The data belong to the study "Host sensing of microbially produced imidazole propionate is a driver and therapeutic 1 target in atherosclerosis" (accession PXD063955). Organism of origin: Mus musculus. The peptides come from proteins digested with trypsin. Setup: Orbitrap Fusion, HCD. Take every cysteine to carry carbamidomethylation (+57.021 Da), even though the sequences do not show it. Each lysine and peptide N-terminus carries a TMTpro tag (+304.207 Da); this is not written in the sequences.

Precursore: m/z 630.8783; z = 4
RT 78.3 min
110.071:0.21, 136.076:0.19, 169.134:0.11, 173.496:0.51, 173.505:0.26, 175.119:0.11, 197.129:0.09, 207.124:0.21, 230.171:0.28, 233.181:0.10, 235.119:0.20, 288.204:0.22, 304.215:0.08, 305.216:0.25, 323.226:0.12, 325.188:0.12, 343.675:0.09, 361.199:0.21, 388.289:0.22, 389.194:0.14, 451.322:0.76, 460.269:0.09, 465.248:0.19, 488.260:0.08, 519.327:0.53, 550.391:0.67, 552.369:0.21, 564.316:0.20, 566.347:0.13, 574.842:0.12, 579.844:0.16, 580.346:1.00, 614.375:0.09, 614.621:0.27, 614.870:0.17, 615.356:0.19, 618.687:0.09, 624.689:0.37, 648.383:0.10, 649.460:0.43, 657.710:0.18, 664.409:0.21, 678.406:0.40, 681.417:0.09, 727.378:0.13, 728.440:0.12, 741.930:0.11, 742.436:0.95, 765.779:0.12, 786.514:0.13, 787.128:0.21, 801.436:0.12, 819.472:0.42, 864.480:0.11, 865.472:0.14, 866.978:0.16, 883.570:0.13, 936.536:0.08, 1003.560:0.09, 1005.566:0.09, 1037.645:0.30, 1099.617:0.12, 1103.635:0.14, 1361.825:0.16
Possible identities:
- CVYKPVQPGPHVVK, probability 0.99
PTMs: only the fixed ones; Monoisotopic mass: 2519.4868 Da
Explained peaks: {"y(1)": 451.322, "y(2)": 550.391, "y(3)": 649.460, "y(4)": 786.514, "y(5)": 883.570, "y(7)": 1037.645, "y(7)++": 519.327, "y(10)": 1361.825, "y(10)++": 681.417, "b(1)": 465.248, "b(2)": 564.316, "b(3)": 727.378, "b(4)++": 580.346, "b(6)++": 678.406, "b(7)++": 742.436, "b(9)++": 819.472, "b(11)++": 936.536, "b(11)+++": 624.689, "b(12)+++": 657.710, "y(8)-NH3++": 574.842, "internal PV-CO": 169.134, "internal PV": 197.129, "internal PH-CO": 207.124, "internal PH": 235.119, "internal PVQ": 325.188, "internal PGPH": 389.194, "internal PGPHV": 488.260, "imm(H)": 110.071, "imm(Y)": 136.076, "cleaved tag": 305.216}